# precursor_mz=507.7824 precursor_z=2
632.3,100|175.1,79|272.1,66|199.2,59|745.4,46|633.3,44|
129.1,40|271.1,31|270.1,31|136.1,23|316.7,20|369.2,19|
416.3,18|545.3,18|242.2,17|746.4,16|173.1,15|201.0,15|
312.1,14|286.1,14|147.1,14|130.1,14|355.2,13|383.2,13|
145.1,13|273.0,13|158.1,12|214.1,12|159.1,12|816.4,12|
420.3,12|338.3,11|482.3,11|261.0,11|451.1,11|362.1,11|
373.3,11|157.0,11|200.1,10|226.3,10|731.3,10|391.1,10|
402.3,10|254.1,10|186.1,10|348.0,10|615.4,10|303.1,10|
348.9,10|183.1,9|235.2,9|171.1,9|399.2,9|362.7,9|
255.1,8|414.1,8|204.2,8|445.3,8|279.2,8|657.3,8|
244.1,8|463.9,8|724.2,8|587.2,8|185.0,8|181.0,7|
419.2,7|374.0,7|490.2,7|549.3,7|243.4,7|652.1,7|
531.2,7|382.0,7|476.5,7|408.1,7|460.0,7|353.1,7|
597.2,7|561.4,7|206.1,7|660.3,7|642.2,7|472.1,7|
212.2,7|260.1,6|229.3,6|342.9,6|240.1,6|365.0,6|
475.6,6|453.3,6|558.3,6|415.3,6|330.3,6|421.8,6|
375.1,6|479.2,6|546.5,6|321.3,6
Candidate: (-17.03)-QASISELKR
ID confidence: secure, 98%
Mods: cyclisation to pyroglutamate on the N-terminus
Formula: C43H75N13O15
Error: -0.3 ppm
Share of listed intensity explained: 33%
Bonds covered: 7 of 8
From protein: Band 4.1-like protein 2 (Epb41l2, O70318)
Residues: 628-636
Residues the ladder does not order: Q1-A2
Peak labels: 158.1 = y1-NH3; 175.1 = y1; 183.1 = b2; 242.2 = a3; 270.1 = b3; 303.1 = y2; 316.7 = y5 2+; 373.3 = y6 2+; 383.2 = b4; 399.2 = y3-NH3; 416.3 = y3; 453.3 = b5-NH3; 545.3 = y4; 632.3 = y5; 633.3 = y5 isotope; 745.4 = y6; 746.4 = y6 isotope

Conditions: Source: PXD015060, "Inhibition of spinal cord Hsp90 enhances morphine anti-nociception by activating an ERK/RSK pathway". Sample organism: Mus musculus. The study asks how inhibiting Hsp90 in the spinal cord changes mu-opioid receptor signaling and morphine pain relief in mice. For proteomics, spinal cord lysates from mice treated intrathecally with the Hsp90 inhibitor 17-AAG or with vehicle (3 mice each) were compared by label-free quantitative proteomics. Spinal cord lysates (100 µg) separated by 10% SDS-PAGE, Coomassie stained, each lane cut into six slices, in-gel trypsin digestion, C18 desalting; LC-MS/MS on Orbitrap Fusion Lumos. Conditions of this sample: material: spinal cord lysate; extract: SDS-PAGE gel slice, in-gel trypsin digest. Tandem mass spectra were obtained on Orbitrap Fusion Lumos. Fragments were measured at unit resolution, so match them within 0.5 m/z.